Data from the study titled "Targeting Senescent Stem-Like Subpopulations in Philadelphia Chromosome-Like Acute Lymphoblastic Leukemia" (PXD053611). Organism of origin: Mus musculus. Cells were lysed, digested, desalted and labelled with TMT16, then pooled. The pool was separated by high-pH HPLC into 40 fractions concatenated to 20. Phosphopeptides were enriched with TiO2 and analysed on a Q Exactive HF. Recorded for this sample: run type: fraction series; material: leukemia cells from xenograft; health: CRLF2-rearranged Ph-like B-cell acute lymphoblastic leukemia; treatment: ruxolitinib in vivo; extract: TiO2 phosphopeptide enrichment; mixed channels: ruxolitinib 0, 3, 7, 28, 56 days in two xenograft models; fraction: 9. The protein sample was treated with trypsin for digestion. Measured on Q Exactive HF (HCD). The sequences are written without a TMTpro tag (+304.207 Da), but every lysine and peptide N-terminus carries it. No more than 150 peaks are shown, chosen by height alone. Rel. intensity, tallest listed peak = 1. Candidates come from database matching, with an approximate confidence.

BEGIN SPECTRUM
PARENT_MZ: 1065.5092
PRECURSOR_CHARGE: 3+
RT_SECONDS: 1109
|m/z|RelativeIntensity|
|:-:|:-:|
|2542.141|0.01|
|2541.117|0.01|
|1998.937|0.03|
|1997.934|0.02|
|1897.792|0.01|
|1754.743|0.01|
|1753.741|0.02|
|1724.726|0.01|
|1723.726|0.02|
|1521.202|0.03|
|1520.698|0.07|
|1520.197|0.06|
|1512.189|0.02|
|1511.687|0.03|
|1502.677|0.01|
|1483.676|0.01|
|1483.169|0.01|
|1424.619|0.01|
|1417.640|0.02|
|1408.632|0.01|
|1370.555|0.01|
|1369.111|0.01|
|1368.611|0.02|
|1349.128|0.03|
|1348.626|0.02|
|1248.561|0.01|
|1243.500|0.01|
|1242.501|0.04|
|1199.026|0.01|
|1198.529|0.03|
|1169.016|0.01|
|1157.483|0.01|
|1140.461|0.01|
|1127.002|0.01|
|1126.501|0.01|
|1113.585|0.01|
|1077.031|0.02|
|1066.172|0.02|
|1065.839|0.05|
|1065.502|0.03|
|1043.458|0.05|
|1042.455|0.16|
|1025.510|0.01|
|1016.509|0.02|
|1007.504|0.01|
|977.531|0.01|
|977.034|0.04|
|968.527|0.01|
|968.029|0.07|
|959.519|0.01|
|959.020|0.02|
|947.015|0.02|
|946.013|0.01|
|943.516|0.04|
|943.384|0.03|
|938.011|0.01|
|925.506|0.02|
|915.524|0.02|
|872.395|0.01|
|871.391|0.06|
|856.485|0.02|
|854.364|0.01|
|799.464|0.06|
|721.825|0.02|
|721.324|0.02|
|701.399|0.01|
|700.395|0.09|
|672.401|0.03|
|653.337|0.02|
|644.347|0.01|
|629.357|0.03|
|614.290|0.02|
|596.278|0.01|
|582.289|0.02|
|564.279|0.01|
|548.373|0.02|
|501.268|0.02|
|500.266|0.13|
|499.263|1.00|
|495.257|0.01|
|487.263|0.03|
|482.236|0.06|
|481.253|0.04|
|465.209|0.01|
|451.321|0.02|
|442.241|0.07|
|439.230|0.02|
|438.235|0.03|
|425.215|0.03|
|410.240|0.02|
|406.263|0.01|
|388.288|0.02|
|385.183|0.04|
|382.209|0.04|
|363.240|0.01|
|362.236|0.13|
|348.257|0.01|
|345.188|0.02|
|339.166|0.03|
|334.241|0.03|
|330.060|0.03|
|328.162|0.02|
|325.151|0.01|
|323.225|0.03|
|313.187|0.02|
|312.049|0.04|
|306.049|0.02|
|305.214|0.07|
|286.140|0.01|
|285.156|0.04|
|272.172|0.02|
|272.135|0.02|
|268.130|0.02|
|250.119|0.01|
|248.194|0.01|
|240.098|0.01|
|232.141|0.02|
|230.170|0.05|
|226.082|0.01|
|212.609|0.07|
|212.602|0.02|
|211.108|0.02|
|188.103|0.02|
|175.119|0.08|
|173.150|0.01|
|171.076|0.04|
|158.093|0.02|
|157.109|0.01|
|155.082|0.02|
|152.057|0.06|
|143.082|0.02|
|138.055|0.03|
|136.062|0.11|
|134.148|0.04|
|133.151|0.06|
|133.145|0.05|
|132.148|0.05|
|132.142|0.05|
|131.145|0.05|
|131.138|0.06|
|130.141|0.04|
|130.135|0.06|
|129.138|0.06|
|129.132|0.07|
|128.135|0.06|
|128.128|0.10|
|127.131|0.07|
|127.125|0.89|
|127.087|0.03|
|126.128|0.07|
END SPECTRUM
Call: GPP(+15.99)GAVGSP(+15.99)GVNGAP(+15.99)GEAGRDGNP(+15.99)GSDGPP(+15.99)GR
Posterior probability: 0.70
Annotated peaks:
175.119,y1
232.141,y2
345.188,y3
442.241,y4
499.263,y5
614.290,y6
871.391,y9
1042.455,y11
1157.483,y12
721.324,y15++
1126.501,y24++
1198.529,y26++
1368.611,y30++
362.236,b1
629.357,b4
700.395,b5
799.464,b6
856.485,b7
943.516,b8
1113.585,b10
1077.031,b21++
1348.626,b27++
157.109,y1-H2O
158.093,y1-NH3
328.162,y3-NH3
425.215,y4-NH3
482.236,y5-NH3
596.278,y6-H2O
854.364,y9-NH3
1140.461,y12-NH3
1424.619,y15-NH3
1723.726,y18-NH3
1408.632,y31-NH3++
925.506,b8-H2O
334.241,a1
672.401,a5
915.524,a8
1065.502,precursor+++
127.087,GP-CO internal
143.082,P(+15.99)G-CO internal
155.082,GP internal
171.076,P(+15.99)G internal
211.108,PP(+15.99) internal
268.130,PP(+15.99)G internal
272.135,RD internal
285.156,GAVG internal
325.151,GPP(+15.99)G internal
339.166,PP(+15.99)GA internal
438.235,PP(+15.99)GAV internal
495.257,PP(+15.99)GAVG internal
305.214,cleaved tag
126.128,reporter
127.125,reporter
127.131,reporter
128.128,reporter
128.135,reporter
129.132,reporter
129.138,reporter
130.135,reporter
130.141,reporter
131.138,reporter
131.145,reporter
132.142,reporter
132.148,reporter
133.145,reporter
133.151,reporter
134.148,reporter
363.240,b1 iso1
500.266,y5 iso1
501.268,y5 iso2
701.399,b5 iso1
721.825,y15++ iso1
872.395,y9 iso1
1043.458,y11 iso1
1065.839,precursor+++ iso1
1066.172,precursor+++ iso2
1127.002,y24++ iso1
1199.026,y26++ iso1
1349.128,b27++ iso1
1369.111,y30++ iso1
1724.726,y18-NH3 iso1